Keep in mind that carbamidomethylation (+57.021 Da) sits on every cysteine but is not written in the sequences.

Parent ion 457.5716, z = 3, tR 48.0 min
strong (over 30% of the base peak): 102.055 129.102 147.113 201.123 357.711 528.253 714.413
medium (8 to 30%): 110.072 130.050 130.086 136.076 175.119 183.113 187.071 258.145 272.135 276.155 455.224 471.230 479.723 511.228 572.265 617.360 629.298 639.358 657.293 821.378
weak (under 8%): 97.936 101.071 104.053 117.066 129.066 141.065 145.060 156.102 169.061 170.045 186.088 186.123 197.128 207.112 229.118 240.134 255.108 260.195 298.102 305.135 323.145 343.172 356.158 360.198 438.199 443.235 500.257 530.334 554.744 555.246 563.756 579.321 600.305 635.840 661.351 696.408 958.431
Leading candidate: DRAQGEPSGNVLK
Match confidence: confident, 99%
Other candidates: none
Mods: none | Molecular formula: C56H95N19O21 | Theoretical neutral mass: 1369.6950 Da | Precursor error: -1.5 ppm | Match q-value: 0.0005 | Protein match: UMOD/GP2/OIT3-like D8C domain-containing protein (NEMVEDRAFT_v1g242253, A7S1S9) | Protein positions: 32-44 | Species: Nematostella vectensis | Precursor neutral mass: 1369.693 Da | Order taken from the database: D1-R2, G9-V11
Assigned peaks: 101.071: imm. Q, 102.055: imm. E, 129.102: y(1)-H2O, 130.086: y(1)-NH3, 147.113: y(1), 255.108: b(2)-NH3, 260.195: y(2), 272.135: b(2), 343.172: b(3), 356.158: int. PSGN, 357.711: y(7)^2, 443.235: a(4), 455.224: int. PSGNV, 471.230: b(4), 500.257: a(5), 511.228: b(5)-NH3, 528.253: b(5), 530.334: y(5), 617.360: y(6), 629.298: a(6), 657.293: b(6), 696.408: y(7)-H2O, 714.413: y(7)

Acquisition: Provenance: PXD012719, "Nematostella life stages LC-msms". Species: Nematostella vectensis. Peptides were generated by digestion with trypsin. The measurements used Q Exactive as the mass spectrometer and HCD for fragmentation.